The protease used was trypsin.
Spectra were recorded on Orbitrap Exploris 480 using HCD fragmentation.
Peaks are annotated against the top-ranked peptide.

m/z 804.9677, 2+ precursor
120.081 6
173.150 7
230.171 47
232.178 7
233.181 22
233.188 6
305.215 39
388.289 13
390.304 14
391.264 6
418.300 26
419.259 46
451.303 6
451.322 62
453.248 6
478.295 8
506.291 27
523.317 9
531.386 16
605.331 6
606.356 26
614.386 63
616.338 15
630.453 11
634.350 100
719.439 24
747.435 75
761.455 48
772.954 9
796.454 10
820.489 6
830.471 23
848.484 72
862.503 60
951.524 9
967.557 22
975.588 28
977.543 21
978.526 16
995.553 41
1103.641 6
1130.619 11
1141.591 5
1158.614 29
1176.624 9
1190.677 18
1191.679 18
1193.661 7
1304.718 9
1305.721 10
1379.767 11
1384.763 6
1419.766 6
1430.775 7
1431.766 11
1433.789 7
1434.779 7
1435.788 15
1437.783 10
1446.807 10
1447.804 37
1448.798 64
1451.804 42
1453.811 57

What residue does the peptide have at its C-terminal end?
The residue is lysine (K).

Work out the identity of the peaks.
451.322: y1
614.386: y2
761.455: y3
862.503: y4
975.588: y5
1103.641: y6
1190.677: y7
419.259: b1
506.291: b2
634.350: b3
747.435: b4
848.484: b5
995.553: b6
1158.614: b7
616.338: b3-H2O
830.471: b5-H2O
977.543: b6-H2O
978.526: b6-NH3
1141.591: b7-NH3
391.264: a1
478.295: a2
606.356: a3
719.439: a4
820.489: a5
967.557: a6
1130.619: a7
796.454: p-NH3(2+)
120.081: imm F
305.215: intact tag
1191.679: y7+i

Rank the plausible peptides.
[TMTpro]-NSQLTFYK[TMTpro] (0.99)

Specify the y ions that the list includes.
y1, y2, y3, y4, y5, y6 and y7.

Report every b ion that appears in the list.
b1, b2, b3, b4, b5, b6 and b7.

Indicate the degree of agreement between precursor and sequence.
Against the calculated m/z of 804.9657, the error is +2.5 ppm.